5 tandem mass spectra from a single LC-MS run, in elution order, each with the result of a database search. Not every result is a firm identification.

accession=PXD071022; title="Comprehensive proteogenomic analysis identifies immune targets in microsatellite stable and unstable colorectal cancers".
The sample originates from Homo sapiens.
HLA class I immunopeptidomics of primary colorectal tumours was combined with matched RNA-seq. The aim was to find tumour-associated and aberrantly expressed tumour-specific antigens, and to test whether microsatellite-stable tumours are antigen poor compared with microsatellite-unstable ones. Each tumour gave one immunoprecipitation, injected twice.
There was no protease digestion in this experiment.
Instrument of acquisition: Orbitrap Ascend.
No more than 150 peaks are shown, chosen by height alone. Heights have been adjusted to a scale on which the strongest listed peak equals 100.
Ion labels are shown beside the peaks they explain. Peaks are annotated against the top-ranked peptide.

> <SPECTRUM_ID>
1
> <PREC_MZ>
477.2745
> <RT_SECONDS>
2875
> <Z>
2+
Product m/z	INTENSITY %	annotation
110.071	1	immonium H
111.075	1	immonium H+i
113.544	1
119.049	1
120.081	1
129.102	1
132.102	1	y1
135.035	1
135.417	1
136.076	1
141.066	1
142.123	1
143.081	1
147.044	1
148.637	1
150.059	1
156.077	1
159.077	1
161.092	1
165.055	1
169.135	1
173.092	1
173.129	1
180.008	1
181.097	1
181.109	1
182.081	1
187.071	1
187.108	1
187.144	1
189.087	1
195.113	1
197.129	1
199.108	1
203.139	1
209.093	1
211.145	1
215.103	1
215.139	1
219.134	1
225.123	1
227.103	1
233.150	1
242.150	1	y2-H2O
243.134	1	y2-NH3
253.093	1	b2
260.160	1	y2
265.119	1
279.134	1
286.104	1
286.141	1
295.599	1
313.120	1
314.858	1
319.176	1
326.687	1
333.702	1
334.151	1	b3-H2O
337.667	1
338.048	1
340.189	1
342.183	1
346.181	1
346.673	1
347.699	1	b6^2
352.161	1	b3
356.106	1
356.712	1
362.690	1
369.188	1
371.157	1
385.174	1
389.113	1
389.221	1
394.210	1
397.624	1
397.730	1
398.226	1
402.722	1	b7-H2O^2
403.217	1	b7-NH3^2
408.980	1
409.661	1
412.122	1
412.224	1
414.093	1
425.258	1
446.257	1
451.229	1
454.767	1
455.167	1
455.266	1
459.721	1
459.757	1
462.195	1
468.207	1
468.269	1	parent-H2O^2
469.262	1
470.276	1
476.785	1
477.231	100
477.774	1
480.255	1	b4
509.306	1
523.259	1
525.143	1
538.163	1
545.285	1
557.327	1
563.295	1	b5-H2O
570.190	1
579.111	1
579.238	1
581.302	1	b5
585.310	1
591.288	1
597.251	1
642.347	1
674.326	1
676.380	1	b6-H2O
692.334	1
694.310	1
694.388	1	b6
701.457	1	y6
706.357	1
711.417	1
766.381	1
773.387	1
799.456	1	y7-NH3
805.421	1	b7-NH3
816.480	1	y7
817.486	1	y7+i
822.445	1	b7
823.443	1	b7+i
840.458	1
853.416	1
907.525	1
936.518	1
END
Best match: HDVKTLQL (98%)
Precursor mass error: +0.3 ppm
Matched intensity: 6%
Bond coverage: 7 of 7
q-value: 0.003
Stretches of unproven order: none

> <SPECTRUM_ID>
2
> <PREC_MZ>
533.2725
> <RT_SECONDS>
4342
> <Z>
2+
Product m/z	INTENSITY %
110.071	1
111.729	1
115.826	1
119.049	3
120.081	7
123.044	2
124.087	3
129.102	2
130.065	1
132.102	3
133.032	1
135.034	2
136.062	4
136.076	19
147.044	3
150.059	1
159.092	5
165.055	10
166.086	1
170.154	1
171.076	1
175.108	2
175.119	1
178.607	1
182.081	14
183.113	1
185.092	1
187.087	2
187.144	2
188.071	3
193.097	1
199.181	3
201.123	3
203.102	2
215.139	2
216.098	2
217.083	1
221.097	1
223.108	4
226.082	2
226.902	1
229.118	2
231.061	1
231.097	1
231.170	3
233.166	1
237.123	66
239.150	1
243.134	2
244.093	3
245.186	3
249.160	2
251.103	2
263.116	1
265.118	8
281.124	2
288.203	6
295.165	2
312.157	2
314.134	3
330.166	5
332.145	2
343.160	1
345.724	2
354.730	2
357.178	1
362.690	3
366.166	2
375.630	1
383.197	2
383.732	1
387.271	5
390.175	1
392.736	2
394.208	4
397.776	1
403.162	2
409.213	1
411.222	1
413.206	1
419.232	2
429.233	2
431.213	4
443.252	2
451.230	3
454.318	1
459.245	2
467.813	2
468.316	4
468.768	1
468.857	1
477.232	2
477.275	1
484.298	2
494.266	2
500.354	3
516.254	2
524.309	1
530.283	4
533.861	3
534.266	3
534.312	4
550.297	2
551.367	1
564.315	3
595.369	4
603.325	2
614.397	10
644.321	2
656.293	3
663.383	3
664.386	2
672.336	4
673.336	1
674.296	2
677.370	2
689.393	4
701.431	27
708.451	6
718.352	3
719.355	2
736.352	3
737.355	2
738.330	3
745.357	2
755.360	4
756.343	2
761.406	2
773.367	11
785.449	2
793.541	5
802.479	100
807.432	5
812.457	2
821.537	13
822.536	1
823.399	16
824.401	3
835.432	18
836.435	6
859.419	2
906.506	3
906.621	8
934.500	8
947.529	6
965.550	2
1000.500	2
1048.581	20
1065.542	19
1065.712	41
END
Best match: none found
Several fragments fit a peptide of similar m/z: TYTSNLVRL, 2+, precursor 533.80. Ions: 132.102 [y1] | 265.118 [b2] | 288.203 [y2] | 366.166 [b3] | 387.271 [y3] | 500.354 [y4] | 614.397 [y5] | 701.431 [y6] | 802.479 [y7]

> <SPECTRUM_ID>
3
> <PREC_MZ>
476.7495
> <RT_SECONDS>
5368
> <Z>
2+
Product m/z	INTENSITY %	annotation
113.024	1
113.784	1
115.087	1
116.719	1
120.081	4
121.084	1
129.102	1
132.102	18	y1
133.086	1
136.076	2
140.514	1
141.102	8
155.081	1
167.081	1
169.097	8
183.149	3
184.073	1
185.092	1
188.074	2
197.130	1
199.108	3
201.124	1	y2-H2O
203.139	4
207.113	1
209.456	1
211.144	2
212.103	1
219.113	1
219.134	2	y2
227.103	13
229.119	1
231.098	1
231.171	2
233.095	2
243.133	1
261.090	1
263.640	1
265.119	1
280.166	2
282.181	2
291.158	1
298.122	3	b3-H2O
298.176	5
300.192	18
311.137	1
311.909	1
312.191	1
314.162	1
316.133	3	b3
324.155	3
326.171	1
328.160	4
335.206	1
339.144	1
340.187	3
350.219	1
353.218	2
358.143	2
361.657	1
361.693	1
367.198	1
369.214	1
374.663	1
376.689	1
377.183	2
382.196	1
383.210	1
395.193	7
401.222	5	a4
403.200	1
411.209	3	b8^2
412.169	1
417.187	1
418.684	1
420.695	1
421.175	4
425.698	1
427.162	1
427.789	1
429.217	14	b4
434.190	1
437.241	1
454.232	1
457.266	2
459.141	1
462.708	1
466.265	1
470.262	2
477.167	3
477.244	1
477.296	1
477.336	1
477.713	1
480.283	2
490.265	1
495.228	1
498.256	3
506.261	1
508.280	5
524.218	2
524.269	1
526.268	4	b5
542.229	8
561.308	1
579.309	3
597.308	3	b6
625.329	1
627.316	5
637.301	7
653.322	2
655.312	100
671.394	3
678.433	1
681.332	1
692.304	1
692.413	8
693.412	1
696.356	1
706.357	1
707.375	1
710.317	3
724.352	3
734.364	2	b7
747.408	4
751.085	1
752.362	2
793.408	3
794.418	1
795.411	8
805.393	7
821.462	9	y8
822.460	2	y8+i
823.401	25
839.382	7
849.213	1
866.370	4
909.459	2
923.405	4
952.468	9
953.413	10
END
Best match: MSPIPAHSL (65%)

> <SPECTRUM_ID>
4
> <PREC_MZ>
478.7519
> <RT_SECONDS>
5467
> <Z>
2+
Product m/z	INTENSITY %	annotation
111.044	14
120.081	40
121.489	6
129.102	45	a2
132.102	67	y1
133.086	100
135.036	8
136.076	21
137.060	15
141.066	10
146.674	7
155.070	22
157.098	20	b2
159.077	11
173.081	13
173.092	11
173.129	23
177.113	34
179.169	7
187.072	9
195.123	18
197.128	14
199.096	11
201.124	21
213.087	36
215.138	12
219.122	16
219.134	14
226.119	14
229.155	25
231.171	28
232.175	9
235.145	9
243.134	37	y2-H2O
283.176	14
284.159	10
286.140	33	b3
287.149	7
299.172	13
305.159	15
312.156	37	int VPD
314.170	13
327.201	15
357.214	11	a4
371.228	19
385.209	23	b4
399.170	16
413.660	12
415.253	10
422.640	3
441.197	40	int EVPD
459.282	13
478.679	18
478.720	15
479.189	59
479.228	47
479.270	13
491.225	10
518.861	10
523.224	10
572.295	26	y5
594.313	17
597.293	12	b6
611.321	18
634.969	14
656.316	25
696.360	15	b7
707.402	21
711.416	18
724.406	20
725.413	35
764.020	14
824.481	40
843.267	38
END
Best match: GVEVPDVEL (90%)
Precursor mass error: +3.2 ppm
Matched intensity: 24%
Bond coverage: 6 of 8
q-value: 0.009
Stretches of unproven order: G1-V2, P5-D6

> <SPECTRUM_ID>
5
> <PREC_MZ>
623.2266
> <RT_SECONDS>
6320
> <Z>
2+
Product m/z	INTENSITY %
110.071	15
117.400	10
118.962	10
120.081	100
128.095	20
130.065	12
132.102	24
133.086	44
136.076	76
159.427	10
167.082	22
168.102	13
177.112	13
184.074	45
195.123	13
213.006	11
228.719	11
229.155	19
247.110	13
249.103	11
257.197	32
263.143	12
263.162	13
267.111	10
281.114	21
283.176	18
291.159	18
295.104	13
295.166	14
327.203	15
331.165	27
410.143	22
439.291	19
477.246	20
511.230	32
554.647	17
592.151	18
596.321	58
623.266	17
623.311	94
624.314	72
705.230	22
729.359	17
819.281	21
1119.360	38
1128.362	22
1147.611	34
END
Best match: unidentified